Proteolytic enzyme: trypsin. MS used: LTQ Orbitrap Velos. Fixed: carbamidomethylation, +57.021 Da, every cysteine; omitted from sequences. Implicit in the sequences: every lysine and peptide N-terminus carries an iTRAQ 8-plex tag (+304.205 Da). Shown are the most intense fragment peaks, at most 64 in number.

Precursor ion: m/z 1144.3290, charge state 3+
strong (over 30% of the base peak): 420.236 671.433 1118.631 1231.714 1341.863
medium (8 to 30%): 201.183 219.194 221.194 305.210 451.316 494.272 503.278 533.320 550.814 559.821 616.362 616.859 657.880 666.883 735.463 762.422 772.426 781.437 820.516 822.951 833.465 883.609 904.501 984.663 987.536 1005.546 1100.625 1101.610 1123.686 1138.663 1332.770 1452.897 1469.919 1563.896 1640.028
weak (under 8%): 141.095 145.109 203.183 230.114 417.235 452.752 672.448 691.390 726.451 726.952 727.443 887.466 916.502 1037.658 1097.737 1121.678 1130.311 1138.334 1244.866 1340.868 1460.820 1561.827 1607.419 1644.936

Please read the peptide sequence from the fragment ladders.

The precursor, m/z 1144.3290 with charge state 3+, has neutral mass 3429.965 Da.

y ladder (C-terminus first), start = water + proton (19.018):
y1 451.316: +432.298 = K(+304.21)
y2 883.609: +432.293 = K(+304.21)
y3 984.663: +101.054 = T
y4 1097.737: +113.074 = L/I
y6 1341.863: +244.126 = perhaps F + P, or L/I + M (order unknown)
y7 1469.919: +128.056 = Q
y9 1640.028: +170.109 = perhaps A + V, or G + L/I (order unknown)
MH+ - last y ion: 1790.94 = an unresolved gap

b ladder, starting at 1.007 for a proton, read from the N-terminus:
b1 420.236: +419.229 = D with the terminal +304.21
b2 533.320: +113.084 = L/I
b4 691.390: +158.070 = perhaps A + S, or G + T (order unknown)
b5 762.422: +71.032 = A
b6 833.465: +71.043 = A
b7 904.501: +71.036 = A
b8 1005.546: +101.045 = T
b9 1118.631: +113.085 = L/I
b10 1231.714: +113.083 = L/I
b11 1332.770: +101.056 = T
b12 1460.820: +128.050 = Q

b 1460.820 plus y 1640.028 differs from the neutral mass plus two protons by 331.13 = an unresolved gap

Together the steps give DL<158.070>AAATLLTQ<331.13><170.109>Q<244.126>LTKK, with each open stretch written as its mass. L = Leu or Ile.

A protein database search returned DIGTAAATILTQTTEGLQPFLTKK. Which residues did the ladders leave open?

158.070: GT, 158.069 by calculation
331.13: TTE, 331.138 by calculation
170.109: GL, 170.106 by calculation
244.126: PF, 244.121 by calculation
Total: 3429.985 Da calculated, 3429.965 Da from the precursor.

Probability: 99%
What each peak is:
ion	m/z
y6	1341.863
b1	420.236
y6²⁺	671.433
b9	1118.631
b10	1231.714
b8	1005.546
b7	904.501
b6	833.465
y14²⁺	1100.625
y1	451.316
b8-H2O	987.536
parent-NH3³⁺	1138.663
y9	1640.028
b2	533.320
y2	883.609
b5	762.422
b11	1332.770
y7	1469.919
y7-NH3	1452.897
whole tag	305.210
y3	984.663
y9²⁺	820.516
y7²⁺	735.463
y7-NH3²⁺	726.952
parent-H2O³⁺	1138.334
y4	1097.737
y7-H2O²⁺	726.451
b12	1460.820
int(TQ)	230.114
b4	691.390